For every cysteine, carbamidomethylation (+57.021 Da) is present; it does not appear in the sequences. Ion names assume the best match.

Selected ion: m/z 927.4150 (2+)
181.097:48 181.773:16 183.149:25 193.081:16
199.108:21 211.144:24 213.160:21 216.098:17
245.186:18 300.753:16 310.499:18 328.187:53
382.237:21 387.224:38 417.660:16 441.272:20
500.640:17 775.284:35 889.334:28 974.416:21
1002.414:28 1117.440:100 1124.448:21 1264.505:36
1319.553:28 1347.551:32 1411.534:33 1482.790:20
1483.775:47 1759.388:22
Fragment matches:
b10 1117.440
b11 1264.505
b7 775.284
b12 1411.534
b12-CH4SO 1347.551
b9 1002.414
b8 889.334
a9 974.416
y2 245.186
Peptide call: DESRGDDNIDFM[Oxidation]PTIL (confidence 0.90)
Mods: oxidation on M12
Molecular formula: C77H120N20O31S
Calculated monoisotopic mass: 1852.8149 Da
Matched intensity: 39%
Bonds covered: 7 of 15
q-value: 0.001
From protein: DNA replication licensing factor mcm-5 (mcm-5, Q21902)
Protein positions: 495-510
Observed mass: 1852.815 Da
Order taken from the database: D1-D7, P13-T14

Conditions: The sample comes from Caenorhabditis elegans. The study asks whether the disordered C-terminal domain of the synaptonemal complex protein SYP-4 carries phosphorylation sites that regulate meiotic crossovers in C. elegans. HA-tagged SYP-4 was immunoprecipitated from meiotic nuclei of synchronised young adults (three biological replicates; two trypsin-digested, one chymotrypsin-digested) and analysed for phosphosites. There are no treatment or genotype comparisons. The protease here was chymotrypsin.